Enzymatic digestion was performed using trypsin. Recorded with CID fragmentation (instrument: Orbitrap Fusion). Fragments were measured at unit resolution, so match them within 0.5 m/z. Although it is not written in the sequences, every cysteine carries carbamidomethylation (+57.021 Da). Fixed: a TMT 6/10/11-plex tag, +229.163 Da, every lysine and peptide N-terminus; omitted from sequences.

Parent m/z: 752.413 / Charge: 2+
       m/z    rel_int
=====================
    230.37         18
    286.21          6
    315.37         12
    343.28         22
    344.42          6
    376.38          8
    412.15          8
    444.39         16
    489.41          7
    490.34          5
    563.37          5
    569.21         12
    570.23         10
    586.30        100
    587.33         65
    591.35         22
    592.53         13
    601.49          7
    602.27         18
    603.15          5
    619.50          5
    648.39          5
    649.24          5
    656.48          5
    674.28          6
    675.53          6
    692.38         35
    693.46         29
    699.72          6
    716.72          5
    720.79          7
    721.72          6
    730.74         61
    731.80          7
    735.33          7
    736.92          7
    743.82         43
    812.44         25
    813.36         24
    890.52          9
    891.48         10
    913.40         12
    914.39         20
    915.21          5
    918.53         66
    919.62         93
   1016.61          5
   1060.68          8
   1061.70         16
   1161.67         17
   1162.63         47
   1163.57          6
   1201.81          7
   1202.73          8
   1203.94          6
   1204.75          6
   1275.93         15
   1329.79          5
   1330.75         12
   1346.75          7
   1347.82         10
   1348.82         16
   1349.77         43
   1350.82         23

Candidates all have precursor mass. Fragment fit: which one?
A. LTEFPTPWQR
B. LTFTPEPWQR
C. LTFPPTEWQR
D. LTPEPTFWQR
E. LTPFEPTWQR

B - LTFTPEPWQR.

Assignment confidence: 0.99
Peak labels: 286.21: y2-NH3+, 315.37: a1+, 343.28: b1+, 444.39: b2+, 489.41: y3+, 563.37: a3+, 569.21: y4-NH3+, 586.30: y4+, 591.35: b3+, 674.28: b4-H2O+, 692.38: b4+, 743.82: parent-H2O++, 812.44: y6+, 890.52: a6+, 913.40: y7+, 918.53: b6+, 1060.68: y8+, 1161.67: y9+, 1201.81: b8+, 1329.79: b9+